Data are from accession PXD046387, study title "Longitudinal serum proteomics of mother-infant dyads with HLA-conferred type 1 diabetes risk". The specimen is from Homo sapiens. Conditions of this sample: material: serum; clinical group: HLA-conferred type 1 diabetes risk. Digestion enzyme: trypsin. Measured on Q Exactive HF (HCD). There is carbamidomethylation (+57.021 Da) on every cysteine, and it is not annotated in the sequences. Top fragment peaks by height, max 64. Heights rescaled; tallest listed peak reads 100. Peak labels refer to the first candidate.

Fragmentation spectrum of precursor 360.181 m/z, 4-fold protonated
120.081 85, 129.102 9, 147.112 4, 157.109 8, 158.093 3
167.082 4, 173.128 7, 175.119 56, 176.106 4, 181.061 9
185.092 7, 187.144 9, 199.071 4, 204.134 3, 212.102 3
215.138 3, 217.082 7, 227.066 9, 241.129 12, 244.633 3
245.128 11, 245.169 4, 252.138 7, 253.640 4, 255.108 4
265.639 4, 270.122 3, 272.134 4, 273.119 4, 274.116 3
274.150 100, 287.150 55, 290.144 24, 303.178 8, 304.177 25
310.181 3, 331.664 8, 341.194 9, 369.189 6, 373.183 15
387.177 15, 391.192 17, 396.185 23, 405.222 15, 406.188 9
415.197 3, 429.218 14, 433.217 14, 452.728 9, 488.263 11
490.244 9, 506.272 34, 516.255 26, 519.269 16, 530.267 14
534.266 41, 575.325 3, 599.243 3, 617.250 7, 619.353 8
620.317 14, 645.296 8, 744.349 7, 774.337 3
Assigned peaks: 175.12 -> y1, 290.14 -> y2, 274.15 -> y4²⁺, 331.66 -> y5²⁺, 396.19 -> y6²⁺, 452.73 -> y7²⁺, 304.18 -> b2, 433.22 -> b3, 534.27 -> b4, 157.11 -> y1-H2O, 158.09 -> y1-NH3, 272.13 -> y2-H2O, 273.12 -> y2-NH3, 429.22 -> y3-NH3, 530.27 -> y4-NH3, 265.64 -> y4-NH3²⁺, 645.30 -> y5-NH3, 774.34 -> y6-NH3, 387.18 -> y6-H2O²⁺, 287.15 -> b2-NH3, 516.26 -> b4-H2O, 405.22 -> a3, 506.27 -> a4, 187.14 -> internal TL-CO, 199.07 -> internal DT-H2O, 215.14 -> internal TL, 217.08 -> internal DT, 373.18 -> internal DTR, 120.08 -> immonium F
Sequence: FRETLEDTRDR (very high)
Molecular formula: C59H96N20O22; Theoretical neutral mass: 1436.7008 Da; Cleavages seen: 8 of 10; From protein: Apolipoprotein B-100 (APOB, P04114); Species: Homo sapiens; Neutral mass: 1436.695 Da; Order not fixed by the main ion series: F1-R2, T8-R9